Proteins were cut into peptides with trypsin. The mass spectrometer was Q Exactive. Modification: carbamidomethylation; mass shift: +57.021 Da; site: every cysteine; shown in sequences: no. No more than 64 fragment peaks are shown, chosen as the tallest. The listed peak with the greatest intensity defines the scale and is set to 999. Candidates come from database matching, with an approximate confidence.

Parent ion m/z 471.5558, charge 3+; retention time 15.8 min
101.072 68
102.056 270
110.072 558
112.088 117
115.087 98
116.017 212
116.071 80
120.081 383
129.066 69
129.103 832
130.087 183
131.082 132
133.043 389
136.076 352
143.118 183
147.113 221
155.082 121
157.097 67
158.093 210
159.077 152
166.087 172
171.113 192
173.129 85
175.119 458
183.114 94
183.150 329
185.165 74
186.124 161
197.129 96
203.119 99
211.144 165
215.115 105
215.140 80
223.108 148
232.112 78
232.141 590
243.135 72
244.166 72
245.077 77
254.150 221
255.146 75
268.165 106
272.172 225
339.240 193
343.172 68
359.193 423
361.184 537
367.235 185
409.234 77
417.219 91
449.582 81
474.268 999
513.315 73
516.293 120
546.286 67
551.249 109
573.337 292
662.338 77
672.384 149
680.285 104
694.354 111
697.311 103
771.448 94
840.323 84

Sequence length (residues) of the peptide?
Number of residues: 12.

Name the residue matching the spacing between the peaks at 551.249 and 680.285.
Gap 129.036: glutamate (E), residue mass 129.043.

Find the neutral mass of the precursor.
Applying (m/z − 1.00728) × 3 yields 1411.646 Da.

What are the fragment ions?
y1 +R 175.119; y2 +G 232.141; y3 +E 361.184; y4 +L 474.268; y5 +V 573.337; b2 +GK 186.124; b5 +SYD 551.249; b6 +E 680.285; b7 +C 840.323; y1-NH3 158.093; y2-NH3 215.115; y3-H2O 343.172; b3-H2O 255.146; E immonium 102.056; R-NH3 immonium 112.088; C(cam) immonium 133.043; Y immonium 136.076

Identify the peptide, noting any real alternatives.
GKSYDECVLEGR
Match confidence: 0.99
Also possible: nothing close

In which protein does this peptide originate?
Cation-independent mannose-6-phosphate receptor (Igf2r, Q07113), residues 1904 to 1915.

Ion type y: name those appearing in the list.
y1, y2, y3, y4 and y5.

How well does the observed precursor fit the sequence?
Calculated m/z 471.5540 implies an error of +3.8 ppm.